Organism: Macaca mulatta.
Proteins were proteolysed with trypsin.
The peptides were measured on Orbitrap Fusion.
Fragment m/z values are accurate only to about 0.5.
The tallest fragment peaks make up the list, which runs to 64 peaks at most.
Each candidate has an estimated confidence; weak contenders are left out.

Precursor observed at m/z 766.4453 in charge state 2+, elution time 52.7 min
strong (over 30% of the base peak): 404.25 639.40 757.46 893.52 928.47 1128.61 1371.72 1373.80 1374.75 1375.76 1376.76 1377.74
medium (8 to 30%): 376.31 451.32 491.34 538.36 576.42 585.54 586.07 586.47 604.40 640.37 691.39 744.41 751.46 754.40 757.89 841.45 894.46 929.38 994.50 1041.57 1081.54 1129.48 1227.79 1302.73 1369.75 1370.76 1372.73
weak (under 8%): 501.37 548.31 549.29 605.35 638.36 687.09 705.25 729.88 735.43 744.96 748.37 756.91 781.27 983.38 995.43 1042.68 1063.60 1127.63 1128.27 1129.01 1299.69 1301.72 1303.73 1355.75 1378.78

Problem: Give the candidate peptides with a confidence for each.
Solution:
1. [+304.2071]-VSLSGM[+15.9949]WK[+304.2071] | confident, 99%

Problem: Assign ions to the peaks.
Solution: 376.31 -> a1, 404.25 -> b1, 451.32 -> y1, 491.34 -> b2, 576.42 -> a3, 604.40 -> b3, 605.35 -> b3 isotope, 691.39 -> b4, 748.37 -> b5, 757.46 -> precursor-18^2+, 841.45 -> y4, 928.47 -> y5, 929.38 -> y5 isotope, 1041.57 -> y6, 1042.68 -> y6 isotope, 1063.60 -> b7-18, 1081.54 -> b7, 1128.61 -> y7

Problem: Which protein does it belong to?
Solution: Homer protein homolog 1 (HOMER1, F7HNK9), residues 12 to 19.